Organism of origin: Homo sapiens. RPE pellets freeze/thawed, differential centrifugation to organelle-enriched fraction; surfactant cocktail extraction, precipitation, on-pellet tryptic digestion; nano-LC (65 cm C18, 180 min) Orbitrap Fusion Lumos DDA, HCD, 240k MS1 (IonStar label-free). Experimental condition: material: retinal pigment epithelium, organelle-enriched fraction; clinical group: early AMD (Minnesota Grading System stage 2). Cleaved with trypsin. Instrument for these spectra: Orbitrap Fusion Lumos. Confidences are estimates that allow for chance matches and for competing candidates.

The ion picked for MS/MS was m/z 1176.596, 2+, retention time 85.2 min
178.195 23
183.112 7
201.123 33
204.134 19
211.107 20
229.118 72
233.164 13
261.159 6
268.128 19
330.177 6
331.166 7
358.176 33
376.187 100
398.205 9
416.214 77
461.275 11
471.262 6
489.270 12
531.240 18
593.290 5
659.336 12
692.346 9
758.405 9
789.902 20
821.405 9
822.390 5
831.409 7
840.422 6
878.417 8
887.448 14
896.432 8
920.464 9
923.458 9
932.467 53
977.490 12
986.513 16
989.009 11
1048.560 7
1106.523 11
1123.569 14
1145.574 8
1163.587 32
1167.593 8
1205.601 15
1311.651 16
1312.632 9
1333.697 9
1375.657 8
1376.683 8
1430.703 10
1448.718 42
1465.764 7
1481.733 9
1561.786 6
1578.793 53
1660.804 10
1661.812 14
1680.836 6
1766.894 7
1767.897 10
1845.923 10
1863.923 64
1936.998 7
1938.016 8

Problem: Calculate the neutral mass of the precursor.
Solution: The calculation (m/z − 1.00728) × 2 returns 2351.177 Da.

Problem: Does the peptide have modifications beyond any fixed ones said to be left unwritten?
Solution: No.

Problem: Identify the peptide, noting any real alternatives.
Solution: {"EVFLPSTPGLGMHVEVKDPDGK": 0.99}

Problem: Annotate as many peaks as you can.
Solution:
* 201.123 = a2
* 204.134 = y2
* 211.107 = b2-H2O
* 229.118 = b2
* 233.164 = FL-CO internal
* 261.159 = FL internal
* 358.176 = b3-H2O
* 376.187 = b3
* 398.205 = y4-H2O
* 416.214 = y4
* 461.275 = a4
* 471.262 = b4-H2O
* 489.270 = b4
* 531.240 = y5
* 593.290 = PGLGMH internal
* 659.336 = y6
* 758.405 = y7
* 789.902 = y15 2+
* 831.409 = y16-H2O 2+
* 840.422 = y16 2+
* 887.448 = y8
* 923.458 = y18-H2O 2+
* 932.467 = y18 2+
* 986.513 = y9
* 989.009 = y19 2+
* 1123.569 = y10
* 1167.593 = precursor-H2O 2+
* 1311.651 = y12
* 1465.764 = b14
* 1481.733 = y14
* 1561.786 = y15-NH3
* 1578.793 = y15
* 1661.812 = y16-H2O
* 1766.894 = y17
* 1767.897 = y17 iso1
* 1845.923 = y18-H2O
* 1863.923 = y18
* 1936.998 = b18
* 1938.016 = b18 iso1

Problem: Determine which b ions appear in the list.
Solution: b2, b3, b4, b14 and b18.

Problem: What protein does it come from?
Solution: Transmembrane emp24 domain-containing protein 4 (TMED4, Q7Z7H5), residues 66 to 87.

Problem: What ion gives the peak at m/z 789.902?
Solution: The peak at m/z 789.902 is the ion y15 2+, which here means the last 15 residues (PGLGMHVEVKDPDGK), charge 2+.